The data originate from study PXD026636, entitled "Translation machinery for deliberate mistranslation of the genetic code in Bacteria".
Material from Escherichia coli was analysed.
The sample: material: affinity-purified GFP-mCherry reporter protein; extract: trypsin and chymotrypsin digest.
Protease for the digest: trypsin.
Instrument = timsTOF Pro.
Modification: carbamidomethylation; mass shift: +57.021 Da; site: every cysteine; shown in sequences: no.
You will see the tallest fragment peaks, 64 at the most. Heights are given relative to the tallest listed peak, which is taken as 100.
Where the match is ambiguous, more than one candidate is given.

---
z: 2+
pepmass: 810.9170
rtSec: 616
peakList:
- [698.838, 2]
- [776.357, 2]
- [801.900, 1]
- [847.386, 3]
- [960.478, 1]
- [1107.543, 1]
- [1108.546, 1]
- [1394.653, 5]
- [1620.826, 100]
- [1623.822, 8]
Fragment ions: 776.357 is y6, 801.900 is prec-H2O++, 847.386 is y7, 960.478 is y8, 1107.543 is y9, 1108.546 is y9 iso1, 1394.653 is y12, 1620.826 is prec
Sequence: IIASEFLADDDQRK
Confidence in the match: fairly confident, 90%
Modifications: none; Error: +2.4 ppm; Share of listed intensity explained: 92%; Bonds covered: 5 of 13; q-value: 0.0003; Species: Escherichia coli; Measured neutral mass: 1619.819 Da